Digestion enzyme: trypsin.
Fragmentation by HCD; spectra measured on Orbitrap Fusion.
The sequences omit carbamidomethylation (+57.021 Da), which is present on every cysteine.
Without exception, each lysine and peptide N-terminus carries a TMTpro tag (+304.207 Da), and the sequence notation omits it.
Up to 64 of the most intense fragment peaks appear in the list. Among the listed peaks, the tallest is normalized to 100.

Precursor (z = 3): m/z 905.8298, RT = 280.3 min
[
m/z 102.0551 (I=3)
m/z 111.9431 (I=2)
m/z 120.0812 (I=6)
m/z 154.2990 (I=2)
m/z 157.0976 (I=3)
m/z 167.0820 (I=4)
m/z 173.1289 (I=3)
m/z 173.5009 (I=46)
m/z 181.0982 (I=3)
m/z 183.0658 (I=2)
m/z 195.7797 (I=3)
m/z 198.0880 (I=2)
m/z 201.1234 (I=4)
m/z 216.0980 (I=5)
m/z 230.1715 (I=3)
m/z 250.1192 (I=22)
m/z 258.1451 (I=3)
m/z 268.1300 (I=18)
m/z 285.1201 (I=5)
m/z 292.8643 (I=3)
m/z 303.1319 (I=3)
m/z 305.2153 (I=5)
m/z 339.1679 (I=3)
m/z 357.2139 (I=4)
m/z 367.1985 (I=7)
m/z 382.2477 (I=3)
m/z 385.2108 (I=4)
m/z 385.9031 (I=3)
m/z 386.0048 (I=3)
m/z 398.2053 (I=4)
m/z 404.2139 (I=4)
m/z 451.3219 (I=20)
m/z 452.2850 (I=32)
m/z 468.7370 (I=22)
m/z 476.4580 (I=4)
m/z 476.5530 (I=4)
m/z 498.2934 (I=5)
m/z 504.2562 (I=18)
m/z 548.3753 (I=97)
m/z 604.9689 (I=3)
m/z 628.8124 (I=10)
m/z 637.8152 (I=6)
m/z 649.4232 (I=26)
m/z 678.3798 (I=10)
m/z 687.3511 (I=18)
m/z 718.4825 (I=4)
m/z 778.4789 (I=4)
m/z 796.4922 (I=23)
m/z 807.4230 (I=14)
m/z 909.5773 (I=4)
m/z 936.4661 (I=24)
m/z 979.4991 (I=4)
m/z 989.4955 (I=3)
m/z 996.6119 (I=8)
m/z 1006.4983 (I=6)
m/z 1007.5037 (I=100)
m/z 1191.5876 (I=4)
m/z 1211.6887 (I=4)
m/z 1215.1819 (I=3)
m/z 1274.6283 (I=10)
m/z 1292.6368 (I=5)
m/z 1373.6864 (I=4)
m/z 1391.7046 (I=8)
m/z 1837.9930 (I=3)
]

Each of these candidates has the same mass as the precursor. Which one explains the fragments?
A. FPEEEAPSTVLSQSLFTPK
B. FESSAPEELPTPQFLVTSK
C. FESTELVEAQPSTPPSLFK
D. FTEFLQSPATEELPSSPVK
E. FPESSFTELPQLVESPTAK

Which one? A, FPEEEAPSTVLSQSLFTPK.

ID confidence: high
Ion assignments: imm E 102.0551 | imm F 120.0812 | TV-CO internal 173.1289 | SQ-H2O internal 198.0880 | TV internal 201.1234 | SQ internal 216.0980 | SQS-H2O internal 285.1201 | SQS internal 303.1319 | intact tag 305.2153 | PSTV internal 385.2108 | y1 451.3219 | b1 452.2850 | PSTVL internal 498.2934 | y2 548.3753 | y3 649.4232 | b3 678.3798 | y4-H2O 778.4789 | y4 796.4922 | b4 807.4230 | y5 909.5773 | b5 936.4661 | b6-H2O 989.4955 | y6 996.6119 | b6 1007.5037 | b8 1191.5876 | y8 1211.6887 | b9-H2O 1274.6283 | b9 1292.6368 | b10-H2O 1373.6864 | b10 1391.7046